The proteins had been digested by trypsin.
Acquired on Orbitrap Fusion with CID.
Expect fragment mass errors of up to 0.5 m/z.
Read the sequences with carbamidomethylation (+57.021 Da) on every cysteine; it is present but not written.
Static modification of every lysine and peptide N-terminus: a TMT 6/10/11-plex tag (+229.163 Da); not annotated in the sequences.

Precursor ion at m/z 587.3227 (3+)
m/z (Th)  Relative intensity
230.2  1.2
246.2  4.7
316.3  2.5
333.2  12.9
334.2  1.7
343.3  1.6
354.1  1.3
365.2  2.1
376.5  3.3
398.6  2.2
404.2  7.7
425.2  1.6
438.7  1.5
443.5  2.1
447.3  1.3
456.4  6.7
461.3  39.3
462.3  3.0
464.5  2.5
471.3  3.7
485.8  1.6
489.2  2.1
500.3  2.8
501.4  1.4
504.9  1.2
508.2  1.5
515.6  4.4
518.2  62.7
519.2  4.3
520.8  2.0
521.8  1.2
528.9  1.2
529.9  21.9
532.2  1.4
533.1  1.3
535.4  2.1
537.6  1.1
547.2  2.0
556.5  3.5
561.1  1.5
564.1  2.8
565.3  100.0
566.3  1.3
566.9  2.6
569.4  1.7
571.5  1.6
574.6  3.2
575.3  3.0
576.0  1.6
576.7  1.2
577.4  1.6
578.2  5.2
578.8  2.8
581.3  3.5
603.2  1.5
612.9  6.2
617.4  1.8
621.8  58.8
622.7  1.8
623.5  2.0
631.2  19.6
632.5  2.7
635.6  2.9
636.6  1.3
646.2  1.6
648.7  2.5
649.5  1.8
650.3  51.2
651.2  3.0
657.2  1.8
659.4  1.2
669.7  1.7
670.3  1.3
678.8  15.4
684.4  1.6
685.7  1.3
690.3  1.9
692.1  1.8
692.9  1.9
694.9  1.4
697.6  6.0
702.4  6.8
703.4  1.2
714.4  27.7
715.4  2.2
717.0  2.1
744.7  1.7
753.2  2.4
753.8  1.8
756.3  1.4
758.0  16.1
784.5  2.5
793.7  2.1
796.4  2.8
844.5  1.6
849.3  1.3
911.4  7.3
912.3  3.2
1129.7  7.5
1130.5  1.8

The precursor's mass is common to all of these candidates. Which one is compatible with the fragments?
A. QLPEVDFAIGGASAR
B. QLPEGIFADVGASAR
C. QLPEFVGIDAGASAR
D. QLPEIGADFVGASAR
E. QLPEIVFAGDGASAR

Result: A, QLPEVDFAIGGASAR. Match counts for b and y ions: 16 for A, 8 for B, 8 for C, 9 for D and 8 for E.

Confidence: near certain, 99%
Peak labels: y2 +AR = 246.2; y3 +S = 333.2; y4 +A = 404.2; y5 +G = 461.3; y6 +G = 518.2; y7 +I = 631.2; y8 +A = 702.4; b2 +QL = 471.3; b5 +PEV = 796.4; b7²⁺ +DF = 529.9; b8 +A = 1129.7; b8²⁺ = 565.3; b9²⁺ +I = 621.8; b10²⁺ +G = 650.3; b11²⁺ +G = 678.8; b12²⁺ +A = 714.4; b13²⁺ +S = 758.0; y6-H2O = 500.3; b7-H2O²⁺ = 520.8; b9-H2O²⁺ = 612.9; y5 M+1 = 462.3; y6 M+1 = 519.2; y8 M+1 = 703.4; b8 M+1 = 1130.5